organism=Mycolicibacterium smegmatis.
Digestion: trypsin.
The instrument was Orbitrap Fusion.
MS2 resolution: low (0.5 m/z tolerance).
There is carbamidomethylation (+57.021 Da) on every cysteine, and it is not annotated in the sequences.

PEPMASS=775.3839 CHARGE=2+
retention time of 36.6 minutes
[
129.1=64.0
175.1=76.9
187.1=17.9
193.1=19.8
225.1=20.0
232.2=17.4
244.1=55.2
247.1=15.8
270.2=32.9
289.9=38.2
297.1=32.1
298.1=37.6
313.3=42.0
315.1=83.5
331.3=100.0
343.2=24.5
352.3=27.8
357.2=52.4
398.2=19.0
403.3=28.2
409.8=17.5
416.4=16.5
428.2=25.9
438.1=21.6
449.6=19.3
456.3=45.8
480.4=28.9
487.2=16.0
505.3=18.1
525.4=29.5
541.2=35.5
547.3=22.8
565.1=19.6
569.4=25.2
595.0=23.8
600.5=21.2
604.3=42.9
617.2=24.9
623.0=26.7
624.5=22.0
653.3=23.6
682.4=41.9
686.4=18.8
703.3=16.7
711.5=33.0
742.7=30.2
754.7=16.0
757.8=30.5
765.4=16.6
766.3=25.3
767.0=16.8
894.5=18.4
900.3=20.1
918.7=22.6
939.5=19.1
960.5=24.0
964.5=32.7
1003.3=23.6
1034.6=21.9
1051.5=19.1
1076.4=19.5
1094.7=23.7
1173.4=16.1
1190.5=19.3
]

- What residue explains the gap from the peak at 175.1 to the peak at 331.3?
  Taking the difference yields 156.2, in agreement with arginine (R), residue mass 156.1.

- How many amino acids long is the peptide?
  It has 13 residues.

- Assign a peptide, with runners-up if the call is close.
  GEGVLLYDEQDRR (0.99)

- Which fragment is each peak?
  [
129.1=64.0 [?]
175.1=76.9 [y1]
187.1=17.9 [b2]
193.1=19.8 [?]
225.1=20.0 [?]
232.2=17.4 [?]
244.1=55.2 [b3]
247.1=15.8 [?]
270.2=32.9 [?]
289.9=38.2 [?]
297.1=32.1 [?]
298.1=37.6 [?]
313.3=42.0 [y2-H2O]
315.1=83.5 [?]
331.3=100.0 [y2]
343.2=24.5 [b4]
352.3=27.8 [?]
357.2=52.4 [?]
398.2=19.0 [?]
403.3=28.2 [?]
409.8=17.5 [y6²⁺]
416.4=16.5 [?]
428.2=25.9 [a5 or y3-H2O]
438.1=21.6 [b5-H2O]
449.6=19.3 [?]
456.3=45.8 [b5]
480.4=28.9 [?]
487.2=16.0 [?]
505.3=18.1 [?]
525.4=29.5 [?]
541.2=35.5 [?]
547.3=22.8 [?]
565.1=19.6 [?]
569.4=25.2 [b6]
595.0=23.8 [?]
600.5=21.2 [?]
604.3=42.9 [y9²⁺]
617.2=24.9 [?]
623.0=26.7 [?]
624.5=22.0 [?]
653.3=23.6 [?]
682.4=41.9 [y11²⁺]
686.4=18.8 [y5-NH3]
703.3=16.7 [y5]
711.5=33.0 [?]
742.7=30.2 [?]
754.7=16.0 [?]
757.8=30.5 [?]
765.4=16.6 [?]
766.3=25.3 [p-H2O²⁺]
767.0=16.8 [?]
894.5=18.4 [?]
900.3=20.1 [?]
918.7=22.6 [?]
939.5=19.1 [?]
960.5=24.0 [?]
964.5=32.7 [?]
1003.3=23.6 [?]
1034.6=21.9 [?]
1051.5=19.1 [?]
1076.4=19.5 [y8-H2O or a10]
1094.7=23.7 [y8]
1173.4=16.1 [?]
1190.5=19.3 [?]
]